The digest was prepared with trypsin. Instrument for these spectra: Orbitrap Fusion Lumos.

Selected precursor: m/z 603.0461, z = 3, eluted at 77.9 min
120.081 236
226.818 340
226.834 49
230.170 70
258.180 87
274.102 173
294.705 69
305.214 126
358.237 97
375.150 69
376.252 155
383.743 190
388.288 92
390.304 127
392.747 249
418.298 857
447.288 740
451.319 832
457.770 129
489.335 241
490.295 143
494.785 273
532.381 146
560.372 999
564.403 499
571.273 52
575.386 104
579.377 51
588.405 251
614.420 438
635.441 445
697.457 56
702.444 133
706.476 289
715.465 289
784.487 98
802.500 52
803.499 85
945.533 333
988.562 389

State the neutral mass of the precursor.
Subtract 1.00728 from the m/z and multiply the result by 3: 1806.116 Da.

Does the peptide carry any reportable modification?
Yes. On the peptide: a TMTpro tag on the N-terminus and a TMTpro tag on K12.

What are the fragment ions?
y1 +K[TMTpro]	451.319
y2 +I	564.403
y3 +A	635.441
y4 +A	706.476
b1 +[TMTpro]-I	418.298
b3 +PV	614.420
b4 +T	715.465
b5 +S	802.500
b7 +EG	988.562
b4-H2O	697.457
b5-H2O	784.487
a1	390.304
internal-SEG	274.102
internal-TSEG	375.150
internal-PVTSEG	571.273
intact tag	305.214

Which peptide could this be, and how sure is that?
[TMTpro]-IPVTSEGLAAIK[TMTpro] - 99%

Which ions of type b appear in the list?
b1, b3, b4, b5 and b7.

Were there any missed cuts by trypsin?
No.

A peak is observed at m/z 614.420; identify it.
For m/z 614.420, the assignment is b3: the first 3 residues (IPV), charge 1+.